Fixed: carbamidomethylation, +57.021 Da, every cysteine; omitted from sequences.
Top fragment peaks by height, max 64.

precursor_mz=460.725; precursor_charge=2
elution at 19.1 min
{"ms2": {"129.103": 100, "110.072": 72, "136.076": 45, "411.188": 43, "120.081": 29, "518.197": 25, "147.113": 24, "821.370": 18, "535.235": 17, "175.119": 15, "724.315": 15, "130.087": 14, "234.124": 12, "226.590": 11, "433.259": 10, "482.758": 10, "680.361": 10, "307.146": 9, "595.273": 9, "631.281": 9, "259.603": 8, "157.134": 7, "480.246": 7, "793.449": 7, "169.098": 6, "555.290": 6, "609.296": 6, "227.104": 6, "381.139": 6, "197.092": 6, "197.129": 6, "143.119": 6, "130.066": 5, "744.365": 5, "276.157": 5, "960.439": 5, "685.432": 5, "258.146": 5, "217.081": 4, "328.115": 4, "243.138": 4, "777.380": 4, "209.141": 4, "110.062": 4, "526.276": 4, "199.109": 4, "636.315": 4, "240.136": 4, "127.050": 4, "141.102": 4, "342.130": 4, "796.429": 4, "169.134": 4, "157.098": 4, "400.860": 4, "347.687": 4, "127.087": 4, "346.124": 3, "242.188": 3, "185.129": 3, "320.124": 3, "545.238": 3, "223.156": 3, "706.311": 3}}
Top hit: VPEDGFEK
Confidence in the match: almost certain, 99%
Lower-ranked matches: none
Formula: C41H61N9O15
Calculated monoisotopic mass: 919.4287 Da
Share of listed intensity explained: 41%
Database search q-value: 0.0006
Peak labels:
  147.11 y1
  276.16 y2
  480.25 y4
  595.27 y5
  724.32 y6
  821.37 y7
  411.19 y7 2+
  197.13 b2
  129.10 y1-H2O
  130.09 y1-NH3
  258.15 y2-H2O
  706.31 y6-H2O
  169.13 a2
  320.12 int. DGF
  342.13 int. PED
  120.08 Imm-F

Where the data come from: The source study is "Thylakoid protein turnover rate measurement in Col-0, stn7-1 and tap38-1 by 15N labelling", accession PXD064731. The specimen is from Arabidopsis thaliana. Sample conditions: strain: Col-0; genotype: wild type; treatment: 15N metabolic labelling. enzyme=trypsin. These are HCD spectra acquired on Orbitrap Exploris 240.